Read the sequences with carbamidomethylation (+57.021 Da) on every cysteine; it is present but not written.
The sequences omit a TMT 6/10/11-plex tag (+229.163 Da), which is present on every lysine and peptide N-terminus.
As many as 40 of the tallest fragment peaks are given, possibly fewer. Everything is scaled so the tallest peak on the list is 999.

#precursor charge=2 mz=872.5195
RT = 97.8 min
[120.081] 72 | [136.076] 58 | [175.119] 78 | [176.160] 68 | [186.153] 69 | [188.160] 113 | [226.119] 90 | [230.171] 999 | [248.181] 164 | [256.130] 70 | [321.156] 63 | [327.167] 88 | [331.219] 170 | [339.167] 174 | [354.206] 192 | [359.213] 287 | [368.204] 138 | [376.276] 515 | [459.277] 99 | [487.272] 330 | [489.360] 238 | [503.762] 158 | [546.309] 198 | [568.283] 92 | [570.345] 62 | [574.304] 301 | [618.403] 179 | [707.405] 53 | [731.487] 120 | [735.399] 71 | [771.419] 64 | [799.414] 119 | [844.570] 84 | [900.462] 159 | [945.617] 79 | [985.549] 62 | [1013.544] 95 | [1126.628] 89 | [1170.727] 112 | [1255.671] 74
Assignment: EQSPQTLLELK
Match probability: 99%
Modifications: only the fixed ones | Formula: C72[13C]8H136N16[15N]2O24 | Intensity explained: 73% | Source protein: Protein phosphatase 1 regulatory inhibitor subunit 16B (Ppp1r16b, Q8VHQ3) | Protein's organism: Mus musculus | Stretches of unproven order: P4-Q5
Matched peaks:
376.276: y1
489.360: y2
618.403: y3
731.487: y4
844.570: y5
945.617: y6
1170.727: y8
359.213: b1
487.272: b2
574.304: b3
799.414: b5
900.462: b6
1013.544: b7
1126.628: b8
1255.671: b9
331.219: a1
459.277: a2
546.309: a3
771.419: a5
985.549: a7
226.119: internal PQ
327.167: internal PQT
230.171: whole tag

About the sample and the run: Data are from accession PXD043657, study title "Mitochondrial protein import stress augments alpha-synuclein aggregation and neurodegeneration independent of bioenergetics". Organism: Mus musculus. Experimental condition: material: spinal cord, Triton X-100 insoluble fraction; extract: 0.5% Triton X-100 insoluble fraction. Digest: trypsin. Instrument used: Orbitrap Fusion Lumos.